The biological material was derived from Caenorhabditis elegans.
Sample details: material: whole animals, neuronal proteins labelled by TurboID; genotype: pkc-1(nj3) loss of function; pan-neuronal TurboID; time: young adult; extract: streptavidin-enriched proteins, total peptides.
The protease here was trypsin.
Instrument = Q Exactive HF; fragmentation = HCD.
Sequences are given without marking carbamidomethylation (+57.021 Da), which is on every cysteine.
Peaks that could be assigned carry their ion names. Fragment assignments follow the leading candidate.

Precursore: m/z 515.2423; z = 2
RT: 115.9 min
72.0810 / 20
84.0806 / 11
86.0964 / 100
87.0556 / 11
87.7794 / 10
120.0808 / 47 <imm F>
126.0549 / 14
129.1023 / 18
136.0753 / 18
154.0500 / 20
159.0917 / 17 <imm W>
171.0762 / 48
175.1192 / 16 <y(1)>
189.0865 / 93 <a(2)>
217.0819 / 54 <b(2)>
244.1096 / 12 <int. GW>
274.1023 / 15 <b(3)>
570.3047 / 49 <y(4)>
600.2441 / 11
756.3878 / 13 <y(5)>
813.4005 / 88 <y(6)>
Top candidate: SEGWFTFR
Conf.: high, 99%
Formula: C49H64N12O13 | Intensity explained: 59% | Source protein: Thialysine N-epsilon-acetyltransferase (D2023.4, O17731) | Taxon: Caenorhabditis elegans